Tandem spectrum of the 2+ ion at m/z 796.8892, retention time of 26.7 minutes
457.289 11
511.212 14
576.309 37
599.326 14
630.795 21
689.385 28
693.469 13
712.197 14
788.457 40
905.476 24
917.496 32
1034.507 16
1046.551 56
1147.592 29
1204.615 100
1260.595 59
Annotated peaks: y6 (576.31) | y7 (689.39) | y8 (788.46) | y9 (917.50) | y10 (1046.55) | y11 (1147.59) | y12 (1204.62)
First choice: ATSEGTEEVISDAVGK
Probability correct: 0.90
PTMs: none; Elemental formula: C65H109N17O29; Theoretical neutral mass: 1591.7577 Da; Error: +3.9 ppm; Matched intensity: 63%; Cleavages seen: 7 of 15; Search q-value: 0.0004; Observed mass: 1591.764 Da

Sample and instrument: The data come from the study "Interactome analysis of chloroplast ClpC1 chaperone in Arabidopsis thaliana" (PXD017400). This sample is of Arabidopsis thaliana origin. Sample conditions: material: rosette leaf, StrepTactin affinity eluate. Protease: trypsin. Acquisition instrument: Q Exactive.